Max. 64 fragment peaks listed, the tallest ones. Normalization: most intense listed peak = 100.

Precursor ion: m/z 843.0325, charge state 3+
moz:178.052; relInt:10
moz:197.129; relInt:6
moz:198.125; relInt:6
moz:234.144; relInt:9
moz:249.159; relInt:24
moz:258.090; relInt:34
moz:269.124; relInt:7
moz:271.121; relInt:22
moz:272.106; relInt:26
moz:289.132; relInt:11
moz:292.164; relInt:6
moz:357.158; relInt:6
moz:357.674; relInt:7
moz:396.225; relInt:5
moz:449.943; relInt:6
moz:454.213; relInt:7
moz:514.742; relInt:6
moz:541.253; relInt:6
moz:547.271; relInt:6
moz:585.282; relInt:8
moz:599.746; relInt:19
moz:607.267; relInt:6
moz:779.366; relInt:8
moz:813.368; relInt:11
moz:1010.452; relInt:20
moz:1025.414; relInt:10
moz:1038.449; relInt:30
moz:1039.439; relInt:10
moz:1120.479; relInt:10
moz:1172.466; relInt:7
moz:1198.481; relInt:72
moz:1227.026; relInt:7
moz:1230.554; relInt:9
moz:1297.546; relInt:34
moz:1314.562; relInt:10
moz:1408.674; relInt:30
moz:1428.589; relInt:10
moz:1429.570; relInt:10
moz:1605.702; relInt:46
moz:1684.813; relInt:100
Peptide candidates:
- C[Carbamidomethyl]KPC[Carbamidomethyl]PVAQSAMVC[Carbamidomethyl]GSDGHSYTSK (90%)
PTMs: carbamidomethylation on C1, carbamidomethylation on C4 and carbamidomethylation on C13
Elemental formula: C102H163N31O36S4
Calculated mass: 2526.0760 Da
Precursor mass error: -0.1 ppm
Explained intensity: 54%
Bond coverage: 10 of 22
From protein: Testican-1 (SPOCK1, Q08629)
Observed mass: 2526.076 Da
Order taken from the database: C1-K2, P3-A7, Q8-S9, G14-D16, G17-H18, S19-T21, S22-K23
Interpreted peaks:
int(PV): 197.13
y2: 234.14
int(PC[Carbamidomethyl]): 258.09
b2-H2O: 271.12
b2-NH3: 272.11
b2: 289.13
int(C[Carbamidomethyl]PV): 357.16
int(PVAQ): 396.23
int(PC[Carbamidomethyl]PV): 454.21
b9^2+: 514.74
b10-H2O^2+: 541.25
y5: 585.28
y11^2+: 599.75
b11-NH3^2+: 607.27
y7: 779.37
b7: 813.37
b9-H2O: 1010.45
y10: 1038.45
y11: 1198.48
b11: 1230.55
y12: 1297.55
y13: 1428.59

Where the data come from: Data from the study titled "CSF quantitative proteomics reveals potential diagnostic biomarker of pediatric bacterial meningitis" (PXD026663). In terms of species, the sample is from Homo sapiens. Sample details: material: cerebrospinal fluid. Digested with trypsin. Acquisition instrument: Q Exactive. Fragment peaks have been charge-reduced to 1+ wherever their charge could be determined.